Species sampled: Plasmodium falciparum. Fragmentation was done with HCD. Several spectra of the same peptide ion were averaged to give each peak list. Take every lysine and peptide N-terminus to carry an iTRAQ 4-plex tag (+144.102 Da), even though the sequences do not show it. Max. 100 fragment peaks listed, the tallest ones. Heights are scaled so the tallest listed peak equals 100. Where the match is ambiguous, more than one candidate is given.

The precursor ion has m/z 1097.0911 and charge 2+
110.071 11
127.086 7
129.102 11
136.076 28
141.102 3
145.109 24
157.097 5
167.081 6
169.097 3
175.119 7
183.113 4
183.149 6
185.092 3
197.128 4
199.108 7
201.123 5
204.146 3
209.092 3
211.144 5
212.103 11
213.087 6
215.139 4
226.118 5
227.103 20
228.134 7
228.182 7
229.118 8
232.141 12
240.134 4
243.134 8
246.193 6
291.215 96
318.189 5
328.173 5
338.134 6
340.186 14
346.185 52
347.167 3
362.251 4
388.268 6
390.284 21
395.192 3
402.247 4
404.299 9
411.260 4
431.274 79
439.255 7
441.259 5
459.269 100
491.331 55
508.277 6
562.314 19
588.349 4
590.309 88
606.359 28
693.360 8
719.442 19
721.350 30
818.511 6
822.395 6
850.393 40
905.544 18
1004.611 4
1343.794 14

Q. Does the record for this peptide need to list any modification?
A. The answer is no.

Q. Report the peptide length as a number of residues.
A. 17 amino acid residues.

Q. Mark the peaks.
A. 145.109 = whole tag, 183.113 = int. TV-H2O, 199.108 = int. EP-CO, 201.123 = int. TV, 204.146 = a1, 209.092 = int. EP-H2O, 215.139 = int. EL-CO, 227.103 = int. EP, 228.134 = int. NI, 229.118 = int. ID, 232.141 = b1, 243.134 = int. EL, 291.215 = y1, 318.189 = a2, 328.173 = b2-H2O, 340.186 = int. PEL, 346.185 = b2, 390.284 = y2, 431.274 = a3, 439.255 = int. PELV, 441.259 = b3-H2O, 459.269 = b3, 491.331 = y3, 562.314 = a4, 588.349 = y4-H2O, 590.309 = b4, 606.359 = y4, 693.360 = a5, 719.442 = y5, 721.350 = b5, 818.511 = y6, 822.395 = a6, 850.393 = b6, 905.544 = y7, 1004.611 = y8, 1343.794 = y11

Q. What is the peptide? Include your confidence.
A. SNIMMEPELVSVIDTVK
Probability correct: 99%

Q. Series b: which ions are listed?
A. b1, b2, b3, b4, b5 and b6.

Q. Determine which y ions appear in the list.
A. y1, y2, y3, y4, y5, y6, y7, y8 and y11.

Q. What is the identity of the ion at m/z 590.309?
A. m/z: 590.309 | Ion: b4 | Description: the first 4 residues (SNIM), charge 1+